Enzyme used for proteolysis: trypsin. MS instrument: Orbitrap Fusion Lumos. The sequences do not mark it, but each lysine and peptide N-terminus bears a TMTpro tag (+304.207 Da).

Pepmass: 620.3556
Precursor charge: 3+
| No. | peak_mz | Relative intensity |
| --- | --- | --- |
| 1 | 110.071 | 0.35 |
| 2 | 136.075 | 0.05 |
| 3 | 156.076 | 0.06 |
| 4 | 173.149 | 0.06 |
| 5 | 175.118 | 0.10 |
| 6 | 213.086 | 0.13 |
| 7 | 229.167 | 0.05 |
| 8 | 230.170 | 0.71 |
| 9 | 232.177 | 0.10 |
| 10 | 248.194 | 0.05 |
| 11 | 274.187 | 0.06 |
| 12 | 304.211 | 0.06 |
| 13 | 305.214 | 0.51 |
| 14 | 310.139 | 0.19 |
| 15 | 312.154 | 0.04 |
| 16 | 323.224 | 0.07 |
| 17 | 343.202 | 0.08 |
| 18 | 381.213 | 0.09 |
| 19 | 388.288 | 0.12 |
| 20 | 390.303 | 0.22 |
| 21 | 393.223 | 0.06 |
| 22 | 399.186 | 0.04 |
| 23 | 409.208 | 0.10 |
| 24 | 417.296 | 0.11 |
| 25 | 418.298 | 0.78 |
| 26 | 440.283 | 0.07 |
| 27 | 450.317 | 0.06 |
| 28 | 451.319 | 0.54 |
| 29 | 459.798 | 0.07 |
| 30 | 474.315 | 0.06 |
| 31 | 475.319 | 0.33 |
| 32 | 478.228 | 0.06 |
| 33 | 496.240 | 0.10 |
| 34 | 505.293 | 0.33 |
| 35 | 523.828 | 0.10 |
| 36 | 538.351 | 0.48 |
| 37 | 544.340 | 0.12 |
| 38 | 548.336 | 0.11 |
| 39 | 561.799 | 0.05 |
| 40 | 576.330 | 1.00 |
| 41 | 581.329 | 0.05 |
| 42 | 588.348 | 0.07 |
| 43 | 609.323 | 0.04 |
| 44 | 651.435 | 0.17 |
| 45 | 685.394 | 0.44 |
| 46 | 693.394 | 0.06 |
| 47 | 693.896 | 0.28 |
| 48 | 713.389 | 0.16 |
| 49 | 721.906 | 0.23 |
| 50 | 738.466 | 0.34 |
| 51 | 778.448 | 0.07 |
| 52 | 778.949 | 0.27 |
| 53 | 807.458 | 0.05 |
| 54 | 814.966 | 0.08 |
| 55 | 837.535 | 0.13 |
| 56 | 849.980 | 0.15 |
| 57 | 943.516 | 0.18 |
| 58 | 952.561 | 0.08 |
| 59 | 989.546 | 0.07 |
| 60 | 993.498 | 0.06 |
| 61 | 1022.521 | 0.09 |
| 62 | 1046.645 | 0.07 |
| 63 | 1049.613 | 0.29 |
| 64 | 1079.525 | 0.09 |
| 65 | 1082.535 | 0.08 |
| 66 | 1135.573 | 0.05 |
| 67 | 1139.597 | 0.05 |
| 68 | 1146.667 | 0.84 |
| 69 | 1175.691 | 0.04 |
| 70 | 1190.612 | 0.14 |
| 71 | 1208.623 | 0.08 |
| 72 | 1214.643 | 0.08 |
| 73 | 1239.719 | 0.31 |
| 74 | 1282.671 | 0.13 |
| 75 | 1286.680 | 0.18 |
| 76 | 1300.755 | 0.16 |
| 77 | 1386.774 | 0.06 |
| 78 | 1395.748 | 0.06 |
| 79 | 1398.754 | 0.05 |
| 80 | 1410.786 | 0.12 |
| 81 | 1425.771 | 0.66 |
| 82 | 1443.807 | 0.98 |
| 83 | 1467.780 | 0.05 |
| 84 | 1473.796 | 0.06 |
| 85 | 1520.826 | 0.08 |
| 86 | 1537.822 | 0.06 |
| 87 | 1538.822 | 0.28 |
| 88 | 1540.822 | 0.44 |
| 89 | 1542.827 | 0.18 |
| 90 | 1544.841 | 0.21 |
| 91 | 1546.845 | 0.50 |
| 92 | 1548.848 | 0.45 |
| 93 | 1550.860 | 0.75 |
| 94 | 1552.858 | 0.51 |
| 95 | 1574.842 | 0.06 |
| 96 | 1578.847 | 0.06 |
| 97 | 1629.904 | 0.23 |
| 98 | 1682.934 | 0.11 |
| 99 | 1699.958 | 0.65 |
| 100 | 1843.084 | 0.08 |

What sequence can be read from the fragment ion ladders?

Neutral mass 1858.045 Da (precursor m/z 620.3556, 3+).

y ions in order from the C-terminus, measured from water plus a proton (19.018):
y1 451.319: +432.301 = K(+304.21)
y2 538.351: +87.032 = S
y3 651.435: +113.084 = L/I
y4 738.466: +87.031 = S
y5 837.535: +99.069 = V
y6 952.561: +115.026 = D
y7 1049.613: +97.052 = P
y8 1146.667: +97.054 = P
What is left from the last y ion to MH+: 712.39 = residues not identified by this step

b ladder as read from the N-terminus, with a proton (1.007) as the base:
b2 505.293: +504.286 = a gap that fits A + E, or C + P, after taking off the terminal +304.21 (order open)
b3 576.330: +71.037 = A
b4 713.389: +137.059 = H
b(n) 1022.521: +309.132 = residues not identified by this step
b(n) 1208.623: +186.102 = a gap that fits S + V (order open)
From the end of the b ladder to the whole peptide (MH+, less water): 632.42 = residues not identified by this step

From these steps alone: <gap 504.286>AHPPDVSLSK. L is written for L/I.

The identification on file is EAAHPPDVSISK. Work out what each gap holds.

504.286 Da is [TMTpro]-EA, whose residues add up to 504.287.
Peptide mass: 1858.045 Da (calculated).

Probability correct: 0.99
Explained peaks: 110.071 -> imm(H), 305.214 -> intact tag, 310.139 -> PPD internal, 312.154 -> PDV internal, 399.186 -> PDVS internal, 409.208 -> PPDV internal, 451.319 -> y1, 496.240 -> PPDVS internal, 505.293 -> b2, 538.351 -> y2, 548.336 -> a3, 576.330 -> b3, 609.323 -> PPDVSI internal, 651.435 -> y3, 685.394 -> a4, 713.389 -> b4, 738.466 -> y4, 837.535 -> y5, 952.561 -> y6, 1022.521 -> b7, 1049.613 -> y7, 1146.667 -> y8, 1190.612 -> b9-H2O, 1208.623 -> b9